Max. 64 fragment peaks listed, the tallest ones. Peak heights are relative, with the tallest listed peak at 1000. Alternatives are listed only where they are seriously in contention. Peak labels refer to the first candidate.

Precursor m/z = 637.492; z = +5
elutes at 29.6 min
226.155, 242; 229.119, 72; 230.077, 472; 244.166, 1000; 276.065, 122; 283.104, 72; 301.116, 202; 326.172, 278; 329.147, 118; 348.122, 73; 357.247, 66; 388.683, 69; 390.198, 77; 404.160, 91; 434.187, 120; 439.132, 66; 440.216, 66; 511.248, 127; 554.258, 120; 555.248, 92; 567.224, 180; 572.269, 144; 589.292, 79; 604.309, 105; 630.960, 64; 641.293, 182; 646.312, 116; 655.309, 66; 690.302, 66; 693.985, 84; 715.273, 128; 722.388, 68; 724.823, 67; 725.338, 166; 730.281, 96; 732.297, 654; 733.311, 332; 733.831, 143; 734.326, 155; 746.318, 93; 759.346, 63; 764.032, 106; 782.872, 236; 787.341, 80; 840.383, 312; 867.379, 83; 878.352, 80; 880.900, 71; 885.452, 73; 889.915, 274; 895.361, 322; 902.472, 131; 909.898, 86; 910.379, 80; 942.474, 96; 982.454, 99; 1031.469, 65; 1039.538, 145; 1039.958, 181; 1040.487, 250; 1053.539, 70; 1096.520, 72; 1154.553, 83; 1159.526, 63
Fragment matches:
226.155 → y2-H2O
229.119 → internal LD
230.077 → b2
244.166 → y2
276.065 → internal DC(cam)
301.116 → internal DGQ
326.172 → internal PLD
329.147 → b3
357.247 → y3
404.160 → internal KDC(cam)
440.216 → b4-NH3
511.248 → internal PLDGQ
554.258 → b5-H2O
555.248 → b5-NH3
567.224 → internal KDC(cam)Y
572.269 → b5
604.309 → y5
646.312 → y11^2
655.309 → y17^3
715.273 → b6-NH3
724.823 → y12-NH3^2
732.297 → b6
782.872 → y13^2
840.383 → y14^2
878.352 → b7-NH3
880.900 → y15-H2O^2
885.452 → y8-NH3
889.915 → y15^2
895.361 → b7
902.472 → y8
982.454 → y17^2
1031.469 → y18-NH3^2
1039.538 → y9
1039.958 → y18^2
1096.520 → y19^2
1154.553 → y10
Sequences that fit:
* DNVKDC(cam)YPLDGQVDVC(pam)HDHGQIC(cam)SLPK 0.75
Precursor neutral mass: 3182.424 Da

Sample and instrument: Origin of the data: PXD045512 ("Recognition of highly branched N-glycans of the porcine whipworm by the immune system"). Species sampled: Trichuris suis. The study characterises N-glycans of the porcine whipworm Trichuris suis and tests their recognition by lectins, C-reactive protein and infected pig sera using a natural glycan microarray. The deposited LC-MS/MS run is a proteomic identification of a selected SDS-PAGE gel band from worm material. The enzyme used for digestion was trypsin. The spectra were recorded on Q Exactive.